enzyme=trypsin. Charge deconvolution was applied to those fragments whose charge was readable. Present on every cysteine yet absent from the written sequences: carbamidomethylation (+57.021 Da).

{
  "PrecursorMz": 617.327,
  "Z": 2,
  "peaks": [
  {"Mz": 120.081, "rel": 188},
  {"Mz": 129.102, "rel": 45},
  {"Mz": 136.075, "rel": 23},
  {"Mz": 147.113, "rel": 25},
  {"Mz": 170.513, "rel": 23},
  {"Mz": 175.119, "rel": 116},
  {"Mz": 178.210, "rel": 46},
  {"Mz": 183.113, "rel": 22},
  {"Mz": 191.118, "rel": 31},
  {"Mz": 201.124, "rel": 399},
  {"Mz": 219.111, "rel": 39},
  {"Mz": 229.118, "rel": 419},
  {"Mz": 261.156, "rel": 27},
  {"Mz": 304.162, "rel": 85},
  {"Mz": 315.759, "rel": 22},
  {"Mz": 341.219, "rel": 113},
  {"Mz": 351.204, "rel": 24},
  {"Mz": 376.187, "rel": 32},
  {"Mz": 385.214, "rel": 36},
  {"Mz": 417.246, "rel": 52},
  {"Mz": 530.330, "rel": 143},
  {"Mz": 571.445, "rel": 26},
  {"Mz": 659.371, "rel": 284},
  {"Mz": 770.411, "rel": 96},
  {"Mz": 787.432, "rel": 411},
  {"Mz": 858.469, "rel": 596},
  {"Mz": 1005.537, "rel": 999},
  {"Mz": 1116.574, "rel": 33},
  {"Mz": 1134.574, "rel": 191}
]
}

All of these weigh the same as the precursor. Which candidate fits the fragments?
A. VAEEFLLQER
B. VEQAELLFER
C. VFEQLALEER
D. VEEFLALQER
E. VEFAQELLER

Candidate E. Matching b and y ions: 3 for A, 5 for B, 5 for C, 5 for D and 11 for E.

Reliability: 99%
Annotated peaks:
ion	m/z
y1	175.119
y2	304.162
y3	417.246
y4	530.330
y5	659.371
y6	787.432
y7	858.469
y8	1005.537
y9	1134.574
b2	229.118
b3	376.187
y6-NH3	770.411
y6-H2O^2	385.214
y9-H2O	1116.574
a2	201.124
FA-CO internal	191.118
FA internal	219.111
imm. F	120.081